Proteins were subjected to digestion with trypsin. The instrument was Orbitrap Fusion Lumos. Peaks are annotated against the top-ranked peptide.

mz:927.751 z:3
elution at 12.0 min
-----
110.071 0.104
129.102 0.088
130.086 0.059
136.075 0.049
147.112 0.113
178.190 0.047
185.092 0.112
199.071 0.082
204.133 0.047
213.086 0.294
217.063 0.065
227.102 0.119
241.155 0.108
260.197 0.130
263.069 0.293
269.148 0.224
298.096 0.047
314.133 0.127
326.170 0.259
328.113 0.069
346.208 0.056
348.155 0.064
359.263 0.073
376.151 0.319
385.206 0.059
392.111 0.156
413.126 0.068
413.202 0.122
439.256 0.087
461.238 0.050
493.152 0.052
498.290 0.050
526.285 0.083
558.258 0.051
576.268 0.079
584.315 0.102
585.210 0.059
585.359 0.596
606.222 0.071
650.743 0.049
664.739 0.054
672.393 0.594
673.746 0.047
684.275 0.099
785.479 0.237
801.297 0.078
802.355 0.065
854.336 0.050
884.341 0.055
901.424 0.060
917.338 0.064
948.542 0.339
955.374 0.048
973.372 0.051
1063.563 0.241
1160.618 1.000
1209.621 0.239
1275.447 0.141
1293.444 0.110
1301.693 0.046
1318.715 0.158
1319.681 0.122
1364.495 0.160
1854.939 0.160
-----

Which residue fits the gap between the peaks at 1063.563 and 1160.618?
Subtraction gives 97.055, which matches the residue mass of proline (P) (97.053).

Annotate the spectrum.
y1 = 147.11; y2 = 260.20; y3 = 359.26; y5 = 585.36; y6 = 672.39; y7 = 785.48; y8 = 948.54; y9 = 1063.56; y10 = 1160.62; b2 = 263.07; b3 = 392.11; b4 = 493.15; b8 = 917.34; b11 = 1293.44; b12 = 1364.50; y1-H2O = 129.10; y1-NH3 = 130.09; b2-CH4SO = 199.07; b3-CH4SO = 328.11; b11-H2O = 1275.45; b12-H2O²⁺ = 673.75; SP internal = 185.09; PD internal = 213.09; PE internal = 227.10; HC(+57.02) internal = 298.10; TPD internal = 314.13; PEV internal = 326.17; PDY internal = 376.15; HC(+57.02)D internal = 413.13; SPEV internal = 413.20; PEVL internal = 439.26; YISP internal = 461.24; PDYIS internal = 576.27; H immonium = 110.07; Y immonium = 136.08

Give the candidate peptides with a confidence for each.
* M(+15.99)DETGMVHC(+57.02)DTAVGTPDYISPEVLK (prob. 99%)

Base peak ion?
The peak at m/z 1160.618 belongs to y10, i.e. the last 10 residues (PDYISPEVLK), charge 1+.

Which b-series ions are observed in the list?
b2, b3, b4, b8, b11 and b12.

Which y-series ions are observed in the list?
y1, y2, y3, y5, y6, y7, y8, y9 and y10.

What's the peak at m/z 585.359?
For m/z 585.359, the assignment is y5: the last 5 residues (PEVLK), charge 1+.